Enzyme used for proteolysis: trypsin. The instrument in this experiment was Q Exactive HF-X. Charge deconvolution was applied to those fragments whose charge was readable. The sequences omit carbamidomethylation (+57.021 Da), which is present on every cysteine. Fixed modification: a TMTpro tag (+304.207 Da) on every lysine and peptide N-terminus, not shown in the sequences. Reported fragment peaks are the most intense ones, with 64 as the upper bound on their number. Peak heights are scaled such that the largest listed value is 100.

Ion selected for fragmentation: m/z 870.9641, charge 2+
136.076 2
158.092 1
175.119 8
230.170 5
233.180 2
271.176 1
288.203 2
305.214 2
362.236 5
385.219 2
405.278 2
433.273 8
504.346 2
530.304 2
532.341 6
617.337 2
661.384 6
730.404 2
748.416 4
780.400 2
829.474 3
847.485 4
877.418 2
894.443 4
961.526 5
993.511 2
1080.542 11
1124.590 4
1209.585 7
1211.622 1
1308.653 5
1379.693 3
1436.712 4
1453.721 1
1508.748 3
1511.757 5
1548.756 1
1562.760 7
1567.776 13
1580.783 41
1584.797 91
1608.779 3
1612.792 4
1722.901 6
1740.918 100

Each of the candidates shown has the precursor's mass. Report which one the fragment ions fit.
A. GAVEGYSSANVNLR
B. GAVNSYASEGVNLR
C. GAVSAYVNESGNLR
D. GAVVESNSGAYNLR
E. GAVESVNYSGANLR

Answer: E (GAVESVNYSGANLR).

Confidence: very high
Peak labels:
Imm-Y: 136.076
y1-NH3: 158.092
y1: 175.119
y2-NH3: 271.176
y2: 288.203
cleaved tag: 305.214
b1: 362.236
y3-NH3: 385.219
a2: 405.278
b2: 433.273
a3: 504.346
y5: 530.304
b3: 532.341
y6: 617.337
b4: 661.384
b5-H2O: 730.404
b5: 748.416
y7: 780.400
b6-H2O: 829.474
b6: 847.485
y8-NH3: 877.418
y8: 894.443
b7: 961.526
y9: 993.511
y10: 1080.542
b8: 1124.590
y11: 1209.585
b9: 1211.622
y12: 1308.653
y13: 1379.693
b12: 1453.721
precursor: 1740.918